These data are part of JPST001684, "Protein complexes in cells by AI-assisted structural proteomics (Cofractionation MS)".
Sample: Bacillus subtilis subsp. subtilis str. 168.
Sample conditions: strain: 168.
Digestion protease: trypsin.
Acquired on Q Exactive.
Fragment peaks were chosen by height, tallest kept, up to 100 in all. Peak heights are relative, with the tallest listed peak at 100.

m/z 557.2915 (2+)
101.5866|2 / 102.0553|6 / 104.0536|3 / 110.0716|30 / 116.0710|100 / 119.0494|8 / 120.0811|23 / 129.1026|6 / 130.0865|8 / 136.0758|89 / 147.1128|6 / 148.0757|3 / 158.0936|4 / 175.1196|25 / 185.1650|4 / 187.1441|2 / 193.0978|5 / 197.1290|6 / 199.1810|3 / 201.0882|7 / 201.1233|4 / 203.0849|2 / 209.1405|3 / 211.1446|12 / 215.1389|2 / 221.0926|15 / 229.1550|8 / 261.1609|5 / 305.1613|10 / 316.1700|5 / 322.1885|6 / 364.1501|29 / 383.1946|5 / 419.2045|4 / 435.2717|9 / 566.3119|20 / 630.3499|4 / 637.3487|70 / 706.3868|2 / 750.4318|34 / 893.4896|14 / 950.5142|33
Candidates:
* YGE(me)IAMIFR	probable
Molecular formula: C52H80N12O13S
Calculated monoisotopic mass: 1112.5689 Da
Error: -0.4 ppm
Cleavages seen: 8 of 8
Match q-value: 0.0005
From protein: 6-phosphogluconate dehydrogenase, NADP(+)-dependent, decarboxylating (gndA, P80859)
Taxon: Bacillus subtilis
Residues the ladder does not order: none
What each peak is:
104.0536 M immonium
120.0811 F immonium
136.0758 Y immonium
158.0936 y1-NH3
175.1196 y1
193.0978 a2
201.0882 GE(me) internal
203.0849 b2-H2O
221.0926 b2
261.1609 IF internal
305.1613 y2-NH3
316.1700 IAM internal
322.1885 y2
364.1501 b3
435.2717 y3
566.3119 y4
637.3487 y5
750.4318 y6
893.4896 y7
950.5142 y8